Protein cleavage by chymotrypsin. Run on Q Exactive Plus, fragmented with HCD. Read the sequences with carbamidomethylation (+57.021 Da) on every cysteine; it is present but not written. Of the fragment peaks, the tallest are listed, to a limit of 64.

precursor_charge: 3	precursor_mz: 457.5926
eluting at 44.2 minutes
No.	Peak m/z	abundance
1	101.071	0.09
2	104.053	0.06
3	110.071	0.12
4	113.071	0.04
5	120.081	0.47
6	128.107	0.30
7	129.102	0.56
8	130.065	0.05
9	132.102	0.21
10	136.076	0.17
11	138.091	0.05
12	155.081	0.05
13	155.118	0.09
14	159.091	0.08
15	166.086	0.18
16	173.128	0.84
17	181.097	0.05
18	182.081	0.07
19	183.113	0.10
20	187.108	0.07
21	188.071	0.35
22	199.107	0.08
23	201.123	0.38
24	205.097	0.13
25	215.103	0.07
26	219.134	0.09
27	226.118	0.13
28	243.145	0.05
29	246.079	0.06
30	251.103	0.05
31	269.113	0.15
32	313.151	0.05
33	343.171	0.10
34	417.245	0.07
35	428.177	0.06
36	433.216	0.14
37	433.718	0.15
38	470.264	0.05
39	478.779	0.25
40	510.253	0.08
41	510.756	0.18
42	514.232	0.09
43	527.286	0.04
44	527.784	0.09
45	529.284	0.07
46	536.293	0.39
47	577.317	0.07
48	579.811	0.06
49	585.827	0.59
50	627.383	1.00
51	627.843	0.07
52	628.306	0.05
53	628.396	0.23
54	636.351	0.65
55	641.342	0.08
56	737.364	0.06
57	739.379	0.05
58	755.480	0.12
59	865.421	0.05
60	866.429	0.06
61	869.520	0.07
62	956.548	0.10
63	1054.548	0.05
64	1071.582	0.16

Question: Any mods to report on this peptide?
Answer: No, none.

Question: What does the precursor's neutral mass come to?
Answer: From (m/z − 1.00728) × 3 we get 1369.756 Da.

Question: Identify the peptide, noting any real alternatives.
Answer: VTVDSNKPIREL - 99%

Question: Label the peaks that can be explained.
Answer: 132.10 = y1, 173.13 = a2, 183.11 = b2-H2O, 187.11 = int(VD-CO), 201.12 = b2, 215.10 = int(VD), 243.15 = int(NK), 417.25 = y3, 470.26 = y8-NH3++, 478.78 = y8++, 527.29 = y9-H2O++, 527.78 = y9-NH3++, 536.29 = y9++, 577.32 = y10-NH3++, 585.83 = y10++, 627.38 = y5, 627.84 = y11-NH3++, 636.35 = y11++, 755.48 = y6, 869.52 = y7, 956.55 = y8, 1054.55 = y9-NH3, 1071.58 = y9

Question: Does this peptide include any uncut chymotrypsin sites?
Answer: Missed cleavages: none.

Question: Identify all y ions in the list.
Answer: y1, y3, y5, y6, y7, y8, y9, y10 and y11.